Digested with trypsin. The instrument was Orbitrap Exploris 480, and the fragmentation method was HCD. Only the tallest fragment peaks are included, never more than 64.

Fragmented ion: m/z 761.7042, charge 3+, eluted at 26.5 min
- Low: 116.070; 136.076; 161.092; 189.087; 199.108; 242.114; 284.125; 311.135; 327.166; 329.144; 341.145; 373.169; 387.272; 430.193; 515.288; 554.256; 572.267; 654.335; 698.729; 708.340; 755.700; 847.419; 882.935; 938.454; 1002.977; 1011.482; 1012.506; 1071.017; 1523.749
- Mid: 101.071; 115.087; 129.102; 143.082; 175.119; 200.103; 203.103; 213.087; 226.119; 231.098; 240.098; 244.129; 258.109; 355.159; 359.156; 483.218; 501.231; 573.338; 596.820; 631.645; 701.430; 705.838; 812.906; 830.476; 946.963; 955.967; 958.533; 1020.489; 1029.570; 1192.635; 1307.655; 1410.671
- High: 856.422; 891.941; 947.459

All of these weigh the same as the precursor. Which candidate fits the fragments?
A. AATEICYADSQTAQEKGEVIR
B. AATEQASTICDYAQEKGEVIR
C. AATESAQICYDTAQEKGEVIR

Best fit: B
Matched b and y fragment ions: 14 for A, 26 for B and 15 for C.

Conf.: 0.99
Assignments:
* 101.071 = immonium Q
* 115.087 = a2
* 136.076 = immonium Y
* 143.082 = b2
* 161.092 = internal ST-CO
* 175.119 = y1
* 189.087 = internal ST
* 200.103 = internal QA
* 203.103 = internal TE-CO
* 213.087 = internal TE-H2O
* 226.119 = b3-H2O
* 231.098 = internal TE
* 240.098 = internal EQ-H2O
* 244.129 = b3
* 258.109 = internal EQ
* 311.135 = internal EQA-H2O
* 329.144 = internal EQA
* 341.145 = internal TEQ-H2O
* 355.159 = b4-H2O
* 359.156 = internal TEQ
* 373.169 = b4
* 387.272 = y3
* 430.193 = internal ATEQ
* 483.218 = b5-H2O
* 501.231 = b5
* 515.288 = y9^2+
* 554.256 = b6-H2O
* 572.267 = b6
* 573.338 = y5
* 596.820 = y10^2+
* 654.335 = y11^2+
* 701.430 = y6
* 705.838 = y12^2+
* 755.700 = p-H2O^3+
* 812.906 = y14^2+
* 830.476 = y7
* 847.419 = y15-H2O^2+
* 856.422 = y15^2+
* 882.935 = y16-H2O^2+
* 891.941 = y16^2+
* 946.963 = y17-H2O^2+
* 947.459 = y17-NH3^2+
* 955.967 = y17^2+
* 958.533 = y8
* 1011.482 = y18-H2O^2+
* 1020.489 = y18^2+
* 1029.570 = y9
* 1071.017 = y19^2+
* 1192.635 = y10
* 1307.655 = y11
* 1410.671 = y12
* 1523.749 = y13